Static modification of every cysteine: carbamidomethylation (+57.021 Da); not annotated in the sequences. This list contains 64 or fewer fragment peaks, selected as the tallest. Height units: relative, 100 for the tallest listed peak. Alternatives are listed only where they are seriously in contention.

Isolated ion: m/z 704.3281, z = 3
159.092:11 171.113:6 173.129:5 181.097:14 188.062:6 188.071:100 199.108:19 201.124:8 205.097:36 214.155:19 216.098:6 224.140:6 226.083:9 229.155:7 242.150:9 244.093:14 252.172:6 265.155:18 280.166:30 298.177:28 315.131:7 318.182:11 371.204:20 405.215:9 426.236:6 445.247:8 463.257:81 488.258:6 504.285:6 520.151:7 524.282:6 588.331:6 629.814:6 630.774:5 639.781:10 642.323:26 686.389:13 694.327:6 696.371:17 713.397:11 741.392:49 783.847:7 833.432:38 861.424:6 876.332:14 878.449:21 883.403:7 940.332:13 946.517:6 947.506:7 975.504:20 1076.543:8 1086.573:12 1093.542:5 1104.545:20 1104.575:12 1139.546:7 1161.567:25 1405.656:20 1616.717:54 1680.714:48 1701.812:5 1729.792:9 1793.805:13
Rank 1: DRIQEVPHEGPM[Oxidation]CDLLW
ID confidence: confident, 98%
Mods: oxidation on M12
Source protein: Serine/threonine-protein phosphatase 2A catalytic subunit (let-92, G5EGK8)
Residues: 193-209
Taxon: Caenorhabditis elegans
Observed mass: 2109.962 Da
Residues whose order the peaks leave open: D1-E5, P7-H8, C13-D14
Assigned peaks: 1616.717 b14-CH4SO | 741.392 b6 | 1680.714 b14 | 205.097 y1 | 642.323 b5 | 1161.567 b10 | 1405.656 b12 | 1104.545 b9 | 975.504 b8 | 1793.805 b15 | 318.182 y2 | 159.092 W immonium | 713.397 a6 | 1729.792 b15-CH4SO | 947.506 a8 | 520.151 internal PM[Oxidation]CD | 694.327 b12-H2O^2 | 629.814 b11^2 | 488.258 b8^2

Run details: Derived from Caenorhabditis elegans. The sample: strain: syp-4::ha(ie29); gfp::cosa-1(meIs8); genotype: HA-tagged SYP-4, GFP-tagged COSA-1; material: meiotic nuclei from germline; time: young adult (48 hours after L1); medium: peptone-enriched nematode growth medium with E. coli OP50; treatment: bait: anti-HA antibody (SYP-4::HA); extract: anti-HA immunoprecipitation, in-gel digestion. Peptides were produced with chymotrypsin as the protease.